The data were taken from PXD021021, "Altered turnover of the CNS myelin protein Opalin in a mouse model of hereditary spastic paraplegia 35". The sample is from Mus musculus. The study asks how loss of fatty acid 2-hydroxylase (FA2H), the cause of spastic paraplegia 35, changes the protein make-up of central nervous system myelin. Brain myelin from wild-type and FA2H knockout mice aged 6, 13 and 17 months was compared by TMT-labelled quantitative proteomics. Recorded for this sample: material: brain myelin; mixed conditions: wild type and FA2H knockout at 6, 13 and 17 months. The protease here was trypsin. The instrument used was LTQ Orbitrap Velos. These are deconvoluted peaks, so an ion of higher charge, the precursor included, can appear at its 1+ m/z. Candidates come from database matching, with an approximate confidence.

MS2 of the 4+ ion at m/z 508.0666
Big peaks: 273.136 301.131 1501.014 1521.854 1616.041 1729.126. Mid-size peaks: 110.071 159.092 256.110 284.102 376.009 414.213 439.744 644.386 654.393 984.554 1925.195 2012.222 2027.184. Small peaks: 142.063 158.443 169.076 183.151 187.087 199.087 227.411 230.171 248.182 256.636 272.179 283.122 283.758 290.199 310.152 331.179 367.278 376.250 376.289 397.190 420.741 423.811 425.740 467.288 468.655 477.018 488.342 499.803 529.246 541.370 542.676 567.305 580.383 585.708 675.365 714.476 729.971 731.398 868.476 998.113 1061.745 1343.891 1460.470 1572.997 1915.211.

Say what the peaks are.
y2^2 +K(+229.16)K(+229.16) at 367.278, y3^2 +I at 423.811, y4^2 +E at 488.342, y6^3 +AK(+229.16) at 468.655, y7 +P at 1501.014, y8 +D at 1616.041, y9 +L at 1729.126, y10 +W at 1915.211, b2 +NW at 301.131, b3 +L at 414.213, b4 +D at 529.246, b2-H2O at 283.122, b2-NH3 at 284.102, b3-NH3 at 397.190, a2 at 273.136, Imm-W at 159.092, intact tag at 230.171

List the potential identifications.
1) NWLDPAK(+229.16)EIK(+229.16)K(+229.16) (confident)

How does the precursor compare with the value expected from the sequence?
A theoretical m/z of 508.0658 puts the error at +1.6 ppm.